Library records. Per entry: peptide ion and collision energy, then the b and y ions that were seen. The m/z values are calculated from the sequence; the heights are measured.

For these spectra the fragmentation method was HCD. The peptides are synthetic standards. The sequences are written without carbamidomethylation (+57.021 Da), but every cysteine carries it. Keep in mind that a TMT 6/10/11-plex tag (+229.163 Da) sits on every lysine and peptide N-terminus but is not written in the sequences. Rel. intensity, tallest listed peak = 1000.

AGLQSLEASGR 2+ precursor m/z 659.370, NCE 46
175.119 [700][y1] 232.140 [190][y2]
301.207 [420][b1] 319.172 [200][y3]
358.229 [730][b2] 390.210 [750][y4]
471.313 [760][b3] 519.252 [140][y5]
599.371 [750][b4] 632.336 [130][y6]
686.403 [1000][b5] 719.368 [200][y7]
799.488 [210][b6] 847.427 [100][y8]
928.530 [210][b7] 960.511 [50][y9]
999.567 [40][b8] 1017.532 [160][y10]
1086.599 [10][b9]

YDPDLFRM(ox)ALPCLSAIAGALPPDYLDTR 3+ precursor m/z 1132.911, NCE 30
175.119 [71][y1] 276.167 [750][y2]
393.234 [71][b1] 488.740 [143][y8++]
508.260 [750][b2] 667.341 [393][y5]
720.340 [250][b4] 734.379 [143][b10++]
879.421 [71][y7] 919.463 [71][b13++]
962.979 [107][b14++] 976.473 [1000][y8]
980.493 [36][b6] 998.497 [286][b15++]
1055.039 [393][b16++] 1089.557 [179][y9]
1090.558 [536][b17++] 1119.068 [143][b18++]
1154.587 [464][b19++] 1160.595 [107][y10]
1211.129 [714][b20++] 1217.616 [357][y11]
1288.653 [357][y12] 1339.196 [143][y24++]
1365.695 [107][b23++] 1401.737 [107][y13]
1445.235 [322][y26++] 1467.750 [71][b10]
1502.749 [36][y27++] 1559.806 [36][y15]
1561.282 [143][b26++]

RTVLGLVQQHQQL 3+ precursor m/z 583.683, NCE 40
132.102 [80][y1] 193.639 [30][b1++]
244.163 [60][b2++] 260.160 [40][y2]
293.697 [40][b3++] 350.239 [40][b4++]
378.750 [220][b5++] 386.271 [40][b1]
435.292 [600][b6++] 484.826 [650][b7++]
487.319 [10][b2] 548.856 [1000][b8++]
586.387 [30][b3] 612.885 [660][b9++]
681.414 [60][b10++] 699.471 [30][b4]
756.493 [100][b5] 869.577 [160][b6]
968.645 [140][b7] 1096.704 [140][b8]
1224.763 [90][b9]